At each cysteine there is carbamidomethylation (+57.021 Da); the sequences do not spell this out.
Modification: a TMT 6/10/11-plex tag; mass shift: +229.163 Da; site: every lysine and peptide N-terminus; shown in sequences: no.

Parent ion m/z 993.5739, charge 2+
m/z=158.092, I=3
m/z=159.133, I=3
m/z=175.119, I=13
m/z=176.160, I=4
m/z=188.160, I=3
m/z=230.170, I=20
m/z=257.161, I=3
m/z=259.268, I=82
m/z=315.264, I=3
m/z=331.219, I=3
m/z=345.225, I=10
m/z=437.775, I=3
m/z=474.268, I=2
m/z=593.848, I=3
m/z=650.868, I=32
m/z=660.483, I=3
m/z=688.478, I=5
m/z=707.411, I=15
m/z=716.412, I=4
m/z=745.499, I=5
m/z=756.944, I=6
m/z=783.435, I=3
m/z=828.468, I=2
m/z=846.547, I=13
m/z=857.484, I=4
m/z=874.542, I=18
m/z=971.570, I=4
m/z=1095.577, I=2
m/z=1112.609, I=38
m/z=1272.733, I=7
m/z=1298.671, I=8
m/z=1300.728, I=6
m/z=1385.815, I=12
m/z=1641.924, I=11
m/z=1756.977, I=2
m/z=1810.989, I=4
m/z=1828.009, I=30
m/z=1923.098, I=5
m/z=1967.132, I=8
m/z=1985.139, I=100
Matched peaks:
y1	175.119
y3	345.225
y4	474.268
y8	857.484
y11	1112.609
y13	1298.671
y14^2	828.468
b1	331.219
b2	688.478
b3	745.499
b4	874.542
b8^2	593.848
b9	1300.728
b9^2	650.868
b10^2	707.411
b11^2	756.944
b12	1641.924
y1-17	158.092
y2-17	257.161
y7-17	783.435
y11-17	1095.577
a2	660.483
a4	846.547
a9	1272.733
tag ion	230.170
Interpretation: TKGEPGTGNIVEAVR
ID confidence: 0.99
Not ruled out: none
PTMs: only the fixed ones
Elemental formula: C80[13C]8H150N22[15N]2O27
Precursor error: +1.1 ppm
Bonds covered: 11 of 14
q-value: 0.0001
Source protein: Pyridoxal 5'-phosphate synthase subunit PdxS (pdxS, P37527)
Protein positions: 148-162
Organism: Bacillus subtilis
Residues the ladder does not order: P5-T7, A13-V14

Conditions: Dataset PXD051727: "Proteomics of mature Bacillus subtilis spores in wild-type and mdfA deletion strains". Source organism: Bacillus subtilis PY79. Recorded for this sample: strain: PY79; material: mature spores; extract: high pH reversed-phase peptide fraction; fraction: 4. The digestion used trypsin. The instrument was Orbitrap Fusion.